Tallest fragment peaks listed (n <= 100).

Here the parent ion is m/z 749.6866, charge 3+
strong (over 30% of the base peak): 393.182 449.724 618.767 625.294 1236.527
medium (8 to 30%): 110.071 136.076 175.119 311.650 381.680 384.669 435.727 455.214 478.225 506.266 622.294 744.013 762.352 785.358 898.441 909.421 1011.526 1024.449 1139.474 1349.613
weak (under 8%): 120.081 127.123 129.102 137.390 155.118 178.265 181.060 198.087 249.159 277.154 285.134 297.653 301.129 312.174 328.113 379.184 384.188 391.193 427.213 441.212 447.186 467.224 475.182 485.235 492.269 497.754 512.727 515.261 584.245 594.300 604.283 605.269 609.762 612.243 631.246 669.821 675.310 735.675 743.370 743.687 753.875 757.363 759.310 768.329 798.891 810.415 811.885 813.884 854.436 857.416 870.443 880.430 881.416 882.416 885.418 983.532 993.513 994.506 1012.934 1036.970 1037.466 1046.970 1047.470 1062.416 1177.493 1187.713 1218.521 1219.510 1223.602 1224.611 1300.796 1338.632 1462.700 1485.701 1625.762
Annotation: [(110.07, "immonium H"), (120.08, "immonium F"), (127.12, "a1"), (136.08, "immonium Y"), (155.12, "b1"), (175.12, "y1"), (249.16, "int(YL-28)"), (277.15, "int(YL)"), (285.13, "int(FH)"), (301.13, "int(HY)"), (311.65, "b5(2+)"), (328.11, "int(PDD)"), (381.68, "y6(2+)"), (384.19, "b3"), (384.67, "b6-17(2+)"), (391.19, "y3"), (393.18, "b6(2+)"), (441.21, "b7-17(2+)"), (449.72, "b7(2+)"), (455.21, "y7(2+)"), (467.22, "b4-18"), (475.18, "int(PDDF)"), (478.23, "y4"), (485.24, "b4"), (497.75, "b8-17(2+)"), (506.27, "b8(2+)"), (512.73, "y8(2+)"), (515.26, "int(THYL)"), (594.30, "a5"), (604.28, "b5-18"), (605.27, "b5-17"), (609.76, "y10-18(2+)"), (612.24, "int(PDDFH)"), (618.77, "y10(2+)"), (622.29, "b5"), (625.29, "y5"), (669.82, "b11(2+)"), (675.31, "y11(2+)"), (743.69, "p-18(3+)"), (744.01, "p-17(3+)"), (757.36, "a6"), (759.31, "int(PDDFHF)"), (762.35, "y6"), (768.33, "b6-17"), (785.36, "b6"), (811.89, "b13(2+)"), (870.44, "a7"), (880.43, "b7-18"), (881.42, "b7-17"), (885.42, "b14(2+)"), (898.44, "b7"), (909.42, "y7"), (983.53, "a8"), (993.51, "b8-18"), (994.51, "b8-17"), (1011.53, "b8"), (1024.45, "y8"), (1036.97, "b17(2+)"), (1037.47, "b17(2+) 13C"), (1046.97, "y17(2+)"), (1047.47, "y17(2+) 13C"), (1139.47, "y9"), (1218.52, "y10-18"), (1219.51, "y10-17"), (1223.60, "b10"), (1224.61, "b10 13C"), (1236.53, "y10"), (1338.63, "b11"), (1349.61, "y11"), (1462.70, "y12"), (1485.70, "b12"), (1625.76, "y13")]
Call: [Delta:H(2)C(2)]-KNDTHYLLPDDFHFSTDR
Confidence: fairly high, 90%
Mods: an acetaldehyde adduct on the N-terminus | Explained intensity: 89% | From protein: Condensin complex subunit 2 (BRN1, P38170) | Location: 491-508 | Taxon: Saccharomyces cerevisiae | Measured neutral mass: 2246.038 Da

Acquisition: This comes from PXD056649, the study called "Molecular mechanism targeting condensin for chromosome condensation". The sample was sourced from Saccharomyces cerevisiae. Experimental condition: material: recombinant Sgo1 (350-590) with Ycg1 (6-932, delta 499-555)-Brn1 (384-529); treatment: BS3 crosslinking; extract: gel band, trypsin digest. The enzyme used for digestion was trypsin. What were the spectra measured on? Orbitrap Fusion Lumos.